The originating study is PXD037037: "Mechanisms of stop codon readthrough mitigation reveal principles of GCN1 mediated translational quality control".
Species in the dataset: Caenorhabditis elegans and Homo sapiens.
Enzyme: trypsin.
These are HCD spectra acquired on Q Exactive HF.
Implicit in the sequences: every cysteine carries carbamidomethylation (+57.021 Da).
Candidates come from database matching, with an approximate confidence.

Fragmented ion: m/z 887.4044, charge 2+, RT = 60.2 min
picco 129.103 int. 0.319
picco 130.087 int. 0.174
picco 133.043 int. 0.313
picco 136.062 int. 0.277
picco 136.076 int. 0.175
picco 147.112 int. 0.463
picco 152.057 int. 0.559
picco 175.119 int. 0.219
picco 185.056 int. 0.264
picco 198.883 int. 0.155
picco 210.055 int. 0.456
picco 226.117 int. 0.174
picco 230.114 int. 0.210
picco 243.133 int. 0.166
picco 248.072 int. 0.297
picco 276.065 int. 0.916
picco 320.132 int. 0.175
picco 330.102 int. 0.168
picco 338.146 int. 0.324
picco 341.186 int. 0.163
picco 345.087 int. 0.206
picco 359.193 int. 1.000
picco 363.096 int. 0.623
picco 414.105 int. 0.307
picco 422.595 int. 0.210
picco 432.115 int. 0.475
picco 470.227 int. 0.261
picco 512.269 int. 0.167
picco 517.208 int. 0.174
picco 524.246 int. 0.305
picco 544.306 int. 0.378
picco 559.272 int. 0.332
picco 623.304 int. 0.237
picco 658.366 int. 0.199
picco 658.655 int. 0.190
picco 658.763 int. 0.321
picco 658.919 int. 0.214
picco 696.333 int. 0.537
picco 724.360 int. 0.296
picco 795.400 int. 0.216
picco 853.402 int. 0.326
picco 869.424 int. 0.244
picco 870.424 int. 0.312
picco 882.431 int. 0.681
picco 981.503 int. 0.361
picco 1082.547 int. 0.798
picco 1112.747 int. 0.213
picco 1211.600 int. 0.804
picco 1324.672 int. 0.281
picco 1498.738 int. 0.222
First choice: CDSSLETVSVHAEPDK (confidence 99%)
Mods: only the fixed ones
Formula: C72H116N20O30S
Intensity explained: 60%
From protein: Pyr_redox_2 domain-containing protein (wah-1, Q9U229)
Residues: 614-629
Precursor neutral mass: 1772.794 Da
Order not fixed by the main ion series: C1-D2, A12-E13, P14-D15
Annotation: 129.103 y(1)-H2O, 130.087 y(1)-NH3, 133.043 a(1), 147.112 y(1), 243.133 int LE, 248.072 a(2), 276.065 b(2), 320.132 int HAE-H2O, 338.146 int HAE, 341.186 y(3)-H2O, 345.087 b(3)-H2O, 359.193 y(3), 363.096 b(3), 432.115 b(4)-H2O, 470.227 y(4)-H2O, 559.272 y(5), 696.333 y(6), 795.400 y(7), 882.431 y(8), 981.503 y(9), 1082.547 y(10), 1211.600 y(11), 1324.672 y(12), 1498.738 y(14)